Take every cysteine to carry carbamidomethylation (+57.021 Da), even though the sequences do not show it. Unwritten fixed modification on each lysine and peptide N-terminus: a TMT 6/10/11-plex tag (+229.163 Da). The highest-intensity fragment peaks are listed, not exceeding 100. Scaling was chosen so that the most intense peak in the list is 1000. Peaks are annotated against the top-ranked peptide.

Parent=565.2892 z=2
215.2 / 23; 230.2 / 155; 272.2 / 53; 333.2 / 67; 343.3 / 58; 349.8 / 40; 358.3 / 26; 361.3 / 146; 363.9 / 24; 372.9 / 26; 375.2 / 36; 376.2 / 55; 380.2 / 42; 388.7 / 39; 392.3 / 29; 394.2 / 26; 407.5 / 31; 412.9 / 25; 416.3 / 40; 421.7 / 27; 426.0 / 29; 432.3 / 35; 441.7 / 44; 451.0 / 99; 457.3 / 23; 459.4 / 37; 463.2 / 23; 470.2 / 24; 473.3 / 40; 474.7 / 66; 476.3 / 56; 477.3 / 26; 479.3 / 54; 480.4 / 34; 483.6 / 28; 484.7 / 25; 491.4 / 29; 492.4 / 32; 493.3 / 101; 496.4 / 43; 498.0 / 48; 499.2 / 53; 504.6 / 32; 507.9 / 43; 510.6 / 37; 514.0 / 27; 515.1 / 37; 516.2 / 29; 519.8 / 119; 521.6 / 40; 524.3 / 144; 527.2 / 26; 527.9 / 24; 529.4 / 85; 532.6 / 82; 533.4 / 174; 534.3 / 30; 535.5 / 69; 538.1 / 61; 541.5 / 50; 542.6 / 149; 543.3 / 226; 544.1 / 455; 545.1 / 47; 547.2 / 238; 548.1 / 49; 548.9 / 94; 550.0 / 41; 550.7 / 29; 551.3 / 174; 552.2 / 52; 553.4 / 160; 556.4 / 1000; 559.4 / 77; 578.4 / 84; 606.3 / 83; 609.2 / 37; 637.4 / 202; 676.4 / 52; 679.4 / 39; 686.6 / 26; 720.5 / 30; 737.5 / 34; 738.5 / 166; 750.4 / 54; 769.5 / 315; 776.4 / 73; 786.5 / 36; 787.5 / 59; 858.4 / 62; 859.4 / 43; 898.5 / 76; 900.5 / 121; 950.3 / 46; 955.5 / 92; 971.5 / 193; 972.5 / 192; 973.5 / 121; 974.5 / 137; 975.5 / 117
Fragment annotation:
y3 392.3
y4 493.3
y5 606.3
y6 769.5
b1 361.3
b2 524.3
b3 637.4
b4 738.5
b5 898.5
b6 955.5
y2-NH3 215.2
y3-NH3 375.2
b4-H2O 720.5
a1 333.2
a2 496.4
prec-H2O^2 556.4
Proposed sequence: MYITCGR
Confidence: very high
Elemental formula: C45[13C]4H81N12[15N]O13S2
Precursor mass error: +1.4 ppm
Intensity explained: 31%
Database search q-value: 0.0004

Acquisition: The sample derives from Homo sapiens. Experimental condition: run type: fraction series; strain: Jurkat; material: cells; health: T-cell acute lymphoblastic leukemia cell line; time: 4 hours; tmt channels: vehicle (DMSO) x3, ALV1 1 µM, ALV2 1 µM; fraction: 22. The proteins were cleaved with trypsin. The spectra come from Orbitrap Fusion Lumos, and fragmentation was by CID. Low-resolution MS/MS; allow 0.5 m/z on fragment masses.